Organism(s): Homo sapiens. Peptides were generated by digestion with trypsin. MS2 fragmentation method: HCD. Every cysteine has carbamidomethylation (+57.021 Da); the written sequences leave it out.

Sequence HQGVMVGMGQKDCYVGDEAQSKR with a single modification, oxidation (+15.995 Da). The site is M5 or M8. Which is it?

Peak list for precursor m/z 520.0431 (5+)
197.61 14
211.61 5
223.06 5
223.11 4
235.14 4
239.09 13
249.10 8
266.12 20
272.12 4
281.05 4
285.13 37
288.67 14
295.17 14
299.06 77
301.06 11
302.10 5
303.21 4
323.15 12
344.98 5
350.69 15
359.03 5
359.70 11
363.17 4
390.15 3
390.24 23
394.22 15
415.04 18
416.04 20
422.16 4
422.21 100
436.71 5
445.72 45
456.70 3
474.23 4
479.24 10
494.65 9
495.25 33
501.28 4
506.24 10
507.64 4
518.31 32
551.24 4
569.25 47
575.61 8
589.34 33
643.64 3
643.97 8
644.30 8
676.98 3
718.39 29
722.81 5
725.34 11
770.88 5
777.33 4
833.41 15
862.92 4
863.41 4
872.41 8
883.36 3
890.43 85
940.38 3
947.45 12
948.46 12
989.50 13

The modification is assigned to M5: HQGVM(+15.99)VGMGQKDCYVGDEAQSKR. Ion(s) b5^2 at 285.13, b5 at 569.25 and b7 at 725.34: match for M5, no match for M8.

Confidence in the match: highly likely, 90%
Explained peaks: 211.61 (b4^2) | 249.10 (b2-NH3) | 266.12 (b2) | 272.12 (internal VGD) | 285.13 (b5^2) | 295.17 (y5^2) | 302.10 (internal GDE) | 303.21 (y2) | 323.15 (b3) | 350.69 (y6-H2O^2) | 359.70 (y6^2) | 363.17 (b7^2) | 390.24 (y3) | 394.22 (a4) | 422.21 (b4) | 436.71 (y8-H2O^2) | 445.72 (y8^2) | 495.25 (y9^2) | 501.28 (y4-NH3) | 518.31 (y4) | 551.24 (b5-H2O) | 569.25 (b5) | 589.34 (y5) | 718.39 (y6) | 722.81 (b13^2) | 725.34 (b7) | 833.41 (y7) | 872.41 (y8-H2O) | 890.43 (y8) | 989.50 (y9)